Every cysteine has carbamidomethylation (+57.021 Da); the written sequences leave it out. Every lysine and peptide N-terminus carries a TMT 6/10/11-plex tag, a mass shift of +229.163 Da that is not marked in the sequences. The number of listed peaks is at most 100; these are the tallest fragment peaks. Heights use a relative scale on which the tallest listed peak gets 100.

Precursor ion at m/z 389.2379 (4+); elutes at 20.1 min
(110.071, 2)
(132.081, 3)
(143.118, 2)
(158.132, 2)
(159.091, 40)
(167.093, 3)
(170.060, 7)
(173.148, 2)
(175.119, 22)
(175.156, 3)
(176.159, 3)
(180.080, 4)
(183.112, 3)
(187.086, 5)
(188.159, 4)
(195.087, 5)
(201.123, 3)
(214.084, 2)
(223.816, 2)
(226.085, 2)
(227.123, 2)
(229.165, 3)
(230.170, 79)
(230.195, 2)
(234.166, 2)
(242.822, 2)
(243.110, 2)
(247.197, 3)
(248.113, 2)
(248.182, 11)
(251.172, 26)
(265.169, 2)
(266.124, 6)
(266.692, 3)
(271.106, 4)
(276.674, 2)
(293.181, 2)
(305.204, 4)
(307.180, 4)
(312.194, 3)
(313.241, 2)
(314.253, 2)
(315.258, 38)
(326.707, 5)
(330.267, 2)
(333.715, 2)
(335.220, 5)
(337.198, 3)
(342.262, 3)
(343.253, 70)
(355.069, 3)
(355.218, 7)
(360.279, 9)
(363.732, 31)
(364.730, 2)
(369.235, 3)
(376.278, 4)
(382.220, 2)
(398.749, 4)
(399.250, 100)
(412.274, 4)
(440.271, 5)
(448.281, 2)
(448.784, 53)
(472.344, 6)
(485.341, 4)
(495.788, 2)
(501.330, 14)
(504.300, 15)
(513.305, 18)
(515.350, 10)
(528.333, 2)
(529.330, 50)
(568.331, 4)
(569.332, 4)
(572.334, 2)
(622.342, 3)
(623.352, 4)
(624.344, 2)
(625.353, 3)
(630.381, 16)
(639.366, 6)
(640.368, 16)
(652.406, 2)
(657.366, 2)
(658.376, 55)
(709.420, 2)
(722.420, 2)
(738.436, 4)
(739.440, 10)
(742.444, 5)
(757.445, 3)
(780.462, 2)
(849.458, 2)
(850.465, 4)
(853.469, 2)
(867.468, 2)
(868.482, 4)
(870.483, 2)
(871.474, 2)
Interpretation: IWEVAGHKR
Match confidence: 99%
Alternatives: none
Chemical formula: C66[13C]8H118N18[15N]2O16; Precursor mass error: -1.2 ppm; Matched intensity: 72%; Backbone bonds with an ion: 8 of 8; Taxon: Arabidopsis thaliana; Precursor neutral mass: 1552.922 Da; Order not shown by the fragments: none
Matched peaks:
y5 2+	399.250
intact tag	230.170
b1	343.253
b3	658.376
y6 2+	448.784
b2	529.330
imm(W)	159.091
a1	315.258
y4 2+	363.732
y1	175.119
y7 2+	513.305
a3	630.381
b3-H2O	640.368
y7-H2O 2+	504.300
y2-NH3	515.350
y4-NH3 2+	355.218
internal AGH	266.124
y3-NH3 2+	326.707
internal GH	195.087
y6-NH3 2+	440.271
y3 2+	335.220
y2 2+	266.692
internal GH-CO	167.093
b4	757.445
imm(H)	110.071
y3 3+	223.816
y4 3+	242.822
y5-NH3	780.462
y3-NH3	652.406

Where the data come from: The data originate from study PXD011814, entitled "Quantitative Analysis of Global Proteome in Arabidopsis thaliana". The biological material was derived from Arabidopsis thaliana. Experimental condition: material: seedling. Enzyme used for proteolysis: trypsin. MS2 spectra: HCD, acquired on Q Exactive.